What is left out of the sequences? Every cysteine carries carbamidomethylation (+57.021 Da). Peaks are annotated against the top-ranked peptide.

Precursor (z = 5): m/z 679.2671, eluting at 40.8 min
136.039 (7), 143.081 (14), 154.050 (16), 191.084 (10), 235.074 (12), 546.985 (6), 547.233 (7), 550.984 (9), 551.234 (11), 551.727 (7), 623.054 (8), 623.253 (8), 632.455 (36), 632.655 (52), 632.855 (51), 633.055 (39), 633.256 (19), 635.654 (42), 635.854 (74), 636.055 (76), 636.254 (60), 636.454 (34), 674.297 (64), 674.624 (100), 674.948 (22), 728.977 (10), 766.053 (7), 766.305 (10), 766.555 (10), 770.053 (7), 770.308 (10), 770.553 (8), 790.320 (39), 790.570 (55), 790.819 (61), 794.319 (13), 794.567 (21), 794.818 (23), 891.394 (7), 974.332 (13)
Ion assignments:
551.727,y8++
728.977,y17+++
632.455,y25^5
235.074,b2+ +SM[Oxidation]
632.655,y25^5 13C
632.855,y25^5 13C2
633.055,y25^5 13C3
Best hit: SM[Oxidation]PPQCSCEDIRLNSCHSDCKSCMCTR, 55%

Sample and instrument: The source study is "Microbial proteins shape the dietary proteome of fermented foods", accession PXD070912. The protein sample was treated with trypsin for digestion. Note that the data were acquired on Orbitrap Exploris 480 with HCD fragmentation.